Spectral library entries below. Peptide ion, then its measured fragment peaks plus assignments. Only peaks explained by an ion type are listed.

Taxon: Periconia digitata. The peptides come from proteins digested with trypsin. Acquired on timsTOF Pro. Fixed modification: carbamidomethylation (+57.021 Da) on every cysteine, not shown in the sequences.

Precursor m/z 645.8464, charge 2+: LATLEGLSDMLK
1290.687,22[precursor]  1177.609,14[y11]  1106.575,57[y10]  1088.564,4[y10-H2O]  1013.478,3[b10-H2O]
1005.524,56[y9]  892.439,92[y8]  874.431,7[y8-H2O]  767.421,3[b8-H2O]  763.396,100[y7]
706.374,15[y6]  698.404,7[b7]  680.394,2[b7-H2O]  593.288,14[y5]  545.283,7[y10-NH3++]
544.790,3[y10-H2O++]  528.301,6[b5]  506.261,2[y4]  500.301,3[a5]  399.265,2[b4]
381.246,5[b4-H2O]  344.180,15[int(TLE)]
How sure: very high, 99%